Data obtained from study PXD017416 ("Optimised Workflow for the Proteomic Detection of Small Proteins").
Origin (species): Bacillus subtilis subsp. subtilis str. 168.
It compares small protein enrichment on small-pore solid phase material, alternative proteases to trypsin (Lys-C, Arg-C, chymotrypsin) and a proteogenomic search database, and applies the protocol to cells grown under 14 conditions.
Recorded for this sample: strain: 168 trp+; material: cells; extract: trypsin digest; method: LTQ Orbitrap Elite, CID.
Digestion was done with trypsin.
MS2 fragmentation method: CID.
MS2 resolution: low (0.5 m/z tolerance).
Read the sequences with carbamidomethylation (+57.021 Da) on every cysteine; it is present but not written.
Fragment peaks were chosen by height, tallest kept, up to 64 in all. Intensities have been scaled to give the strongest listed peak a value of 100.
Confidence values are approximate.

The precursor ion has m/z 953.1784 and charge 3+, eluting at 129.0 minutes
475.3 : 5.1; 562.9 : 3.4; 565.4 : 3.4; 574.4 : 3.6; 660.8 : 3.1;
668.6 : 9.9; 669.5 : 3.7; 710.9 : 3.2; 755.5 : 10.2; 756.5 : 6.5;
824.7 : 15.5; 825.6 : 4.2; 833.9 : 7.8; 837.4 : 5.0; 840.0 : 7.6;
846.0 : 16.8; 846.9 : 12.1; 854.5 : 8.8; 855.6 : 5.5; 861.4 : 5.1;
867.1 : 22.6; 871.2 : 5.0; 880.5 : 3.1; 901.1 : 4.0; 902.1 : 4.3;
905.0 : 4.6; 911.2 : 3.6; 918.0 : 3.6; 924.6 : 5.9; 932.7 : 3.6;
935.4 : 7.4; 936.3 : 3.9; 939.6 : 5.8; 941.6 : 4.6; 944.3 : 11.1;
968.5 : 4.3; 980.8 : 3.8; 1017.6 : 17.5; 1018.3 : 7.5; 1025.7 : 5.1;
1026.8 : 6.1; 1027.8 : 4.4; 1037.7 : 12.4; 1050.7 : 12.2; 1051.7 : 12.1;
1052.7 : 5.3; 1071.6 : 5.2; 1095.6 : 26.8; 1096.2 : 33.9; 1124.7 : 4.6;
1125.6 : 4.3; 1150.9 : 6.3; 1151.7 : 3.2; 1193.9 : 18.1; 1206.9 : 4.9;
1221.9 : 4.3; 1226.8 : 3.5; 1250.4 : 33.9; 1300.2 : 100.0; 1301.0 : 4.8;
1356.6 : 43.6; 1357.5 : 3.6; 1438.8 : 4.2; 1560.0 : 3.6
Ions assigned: y6 at 668.6, y7 at 824.7, y9 at 980.8, y14 at 1438.8, b8 at 924.6, b10 at 1124.7, b10++ at 562.9, b18++ at 939.6, b20++ at 1017.6, b21++ at 1095.6, b23++ at 1193.9, b24++ at 1250.4, b25++ at 1300.2, b25+++ at 867.1, b26++ at 1356.6, y10 or b9 at 1037.7, y6 isotope at 669.5, y7 isotope at 825.6
Top candidate: RGDVYFADLSPVVGSEQGGVRPVLVIQ, probability 99%
Calculated monoisotopic mass: 2856.5134 Da; Measured neutral mass: 2856.513 Da; Termini: one end was not made by the enzyme